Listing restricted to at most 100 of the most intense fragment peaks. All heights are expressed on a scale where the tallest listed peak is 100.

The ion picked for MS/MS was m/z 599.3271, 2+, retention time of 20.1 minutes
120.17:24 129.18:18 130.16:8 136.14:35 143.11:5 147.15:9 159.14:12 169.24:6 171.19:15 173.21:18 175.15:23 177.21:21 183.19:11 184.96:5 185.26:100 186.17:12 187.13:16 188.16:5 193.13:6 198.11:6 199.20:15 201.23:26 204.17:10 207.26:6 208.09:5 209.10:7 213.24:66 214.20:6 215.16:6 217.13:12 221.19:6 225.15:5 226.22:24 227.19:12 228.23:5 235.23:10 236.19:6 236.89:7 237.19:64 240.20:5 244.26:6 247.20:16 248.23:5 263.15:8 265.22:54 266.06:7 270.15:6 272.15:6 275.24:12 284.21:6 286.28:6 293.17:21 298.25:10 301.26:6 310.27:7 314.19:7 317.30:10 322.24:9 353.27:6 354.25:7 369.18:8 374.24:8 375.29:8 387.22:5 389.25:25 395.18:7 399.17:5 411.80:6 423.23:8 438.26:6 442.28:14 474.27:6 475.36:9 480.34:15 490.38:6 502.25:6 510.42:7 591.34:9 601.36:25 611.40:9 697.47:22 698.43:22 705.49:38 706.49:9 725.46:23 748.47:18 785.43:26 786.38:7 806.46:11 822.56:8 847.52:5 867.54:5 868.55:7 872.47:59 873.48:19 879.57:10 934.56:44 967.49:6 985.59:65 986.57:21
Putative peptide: VILSSSTSTFR
Confidence in the match: 0.99
Close rivals: none
Modifications: none | Formula: C52H88N14O18 | Mass error: -0.4 ppm | Intensity explained: 32% | Cleavages seen: 9 of 10 | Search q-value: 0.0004 | Protein: Lambda crystallin-like protein (406119, A0A7M6UCJ0) | Residues the ladder does not order: V1-I2
Peak labels:
ion	m/z
y1 +R	175.15
y2 +F	322.24
y3 +T	423.23
y4 +S	510.42
y5 +T	611.40
y6 +S	698.43
y7 +S	785.43
y8 +S	872.47
y9 +L	985.59
b2 +VI	213.24
y9-H2O	967.49
a2	185.26
a3	298.25
imm F	120.17
y7 13C	786.38
y8 13C	873.48
y9 13C	986.57

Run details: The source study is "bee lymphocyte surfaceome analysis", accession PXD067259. Taxonomy: Apis mellifera. Conditions of this sample: material: hemocytes; extract: cell-surface tryptic shaving peptides. Proteins were cut into peptides with trypsin. Measured on Orbitrap Exploris 240 (HCD). Expect fragment mass errors of up to 0.5 m/z.